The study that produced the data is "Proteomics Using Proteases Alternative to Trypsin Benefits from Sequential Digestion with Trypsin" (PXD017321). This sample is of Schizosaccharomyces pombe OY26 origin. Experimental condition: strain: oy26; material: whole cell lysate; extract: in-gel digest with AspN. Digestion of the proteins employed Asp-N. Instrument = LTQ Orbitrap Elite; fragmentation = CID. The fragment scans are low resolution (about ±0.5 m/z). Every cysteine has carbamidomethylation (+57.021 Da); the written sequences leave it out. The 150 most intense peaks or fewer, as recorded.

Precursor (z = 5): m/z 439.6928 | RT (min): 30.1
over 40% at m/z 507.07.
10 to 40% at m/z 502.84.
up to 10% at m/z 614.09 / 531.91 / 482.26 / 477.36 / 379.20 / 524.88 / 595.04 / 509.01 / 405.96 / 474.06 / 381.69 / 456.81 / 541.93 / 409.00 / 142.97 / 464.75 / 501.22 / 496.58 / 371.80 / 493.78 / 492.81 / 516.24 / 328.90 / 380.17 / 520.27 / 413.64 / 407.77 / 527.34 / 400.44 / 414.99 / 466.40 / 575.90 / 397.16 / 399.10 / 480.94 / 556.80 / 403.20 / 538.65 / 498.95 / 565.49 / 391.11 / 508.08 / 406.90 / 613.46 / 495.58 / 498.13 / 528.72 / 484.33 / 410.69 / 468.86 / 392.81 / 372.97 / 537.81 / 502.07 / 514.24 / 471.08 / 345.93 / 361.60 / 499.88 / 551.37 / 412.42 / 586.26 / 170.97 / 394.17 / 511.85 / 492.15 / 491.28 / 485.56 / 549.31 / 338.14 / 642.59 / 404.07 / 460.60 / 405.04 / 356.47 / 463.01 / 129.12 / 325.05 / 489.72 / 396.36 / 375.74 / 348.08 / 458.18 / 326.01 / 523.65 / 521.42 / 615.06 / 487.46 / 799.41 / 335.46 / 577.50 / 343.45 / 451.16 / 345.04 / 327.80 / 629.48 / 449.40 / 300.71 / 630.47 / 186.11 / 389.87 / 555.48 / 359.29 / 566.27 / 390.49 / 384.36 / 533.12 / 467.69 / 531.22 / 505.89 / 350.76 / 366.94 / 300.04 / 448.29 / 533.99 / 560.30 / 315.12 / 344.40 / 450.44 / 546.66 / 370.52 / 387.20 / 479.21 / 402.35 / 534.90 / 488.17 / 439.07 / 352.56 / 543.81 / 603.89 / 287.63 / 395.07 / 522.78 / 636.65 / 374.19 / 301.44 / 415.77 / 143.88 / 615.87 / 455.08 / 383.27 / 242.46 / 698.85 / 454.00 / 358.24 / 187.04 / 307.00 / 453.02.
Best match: AVGKNKRLSKGKKGIKKRVV (probable, 90%)
Modifications: none
Elemental formula: C97H184N34O23
Calculated mass: 2193.4274 Da
Mass error: +0.1 ppm
Bonds covered: 3 of 19
Measured neutral mass: 2193.428 Da
Annotated peaks:
ion	m/z
y4	501.22
y16+++	614.09
b10++	541.93
a2	142.97